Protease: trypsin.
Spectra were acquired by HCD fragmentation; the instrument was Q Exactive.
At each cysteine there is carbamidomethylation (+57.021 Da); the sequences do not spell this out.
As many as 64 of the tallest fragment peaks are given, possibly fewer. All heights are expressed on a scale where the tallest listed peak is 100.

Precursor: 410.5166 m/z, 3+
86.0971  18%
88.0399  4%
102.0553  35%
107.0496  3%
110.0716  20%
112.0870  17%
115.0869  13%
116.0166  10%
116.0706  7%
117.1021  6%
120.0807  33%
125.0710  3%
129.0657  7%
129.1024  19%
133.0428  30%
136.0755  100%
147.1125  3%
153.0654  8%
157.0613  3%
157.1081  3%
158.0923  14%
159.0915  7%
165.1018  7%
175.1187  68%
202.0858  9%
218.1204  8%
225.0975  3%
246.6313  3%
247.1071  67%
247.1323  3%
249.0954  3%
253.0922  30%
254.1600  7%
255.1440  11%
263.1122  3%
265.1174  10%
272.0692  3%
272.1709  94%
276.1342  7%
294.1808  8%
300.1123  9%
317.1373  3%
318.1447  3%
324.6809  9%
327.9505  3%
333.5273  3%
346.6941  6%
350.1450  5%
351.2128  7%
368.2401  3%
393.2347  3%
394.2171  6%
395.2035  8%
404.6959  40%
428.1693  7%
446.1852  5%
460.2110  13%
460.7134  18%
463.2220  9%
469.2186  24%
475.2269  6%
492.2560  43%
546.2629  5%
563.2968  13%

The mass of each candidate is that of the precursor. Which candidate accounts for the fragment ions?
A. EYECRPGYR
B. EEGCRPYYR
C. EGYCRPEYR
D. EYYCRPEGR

Choice A, EYECRPGYR. Ion types: b and y; matched: 7 for A, 1 for B, 1 for C and 2 for D.

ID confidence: very strong, 99%
Matched peaks: 102.06 is a1, 112.09 is Imm-R-NH3, 133.04 is Imm-C(cam), 136.08 is Imm-Y, 157.11 is y1-H2O, 158.09 is y1-NH3, 175.12 is y1, 246.63 is y4++, 254.16 is internal RP, 265.12 is a2, 317.14 is internal CR, 318.14 is internal PGY, 324.68 is y5++, 395.20 is y3, 404.70 is y6++, 460.21 is y7-H2O++, 469.22 is y7++, 475.23 is y4-NH3, 492.26 is y4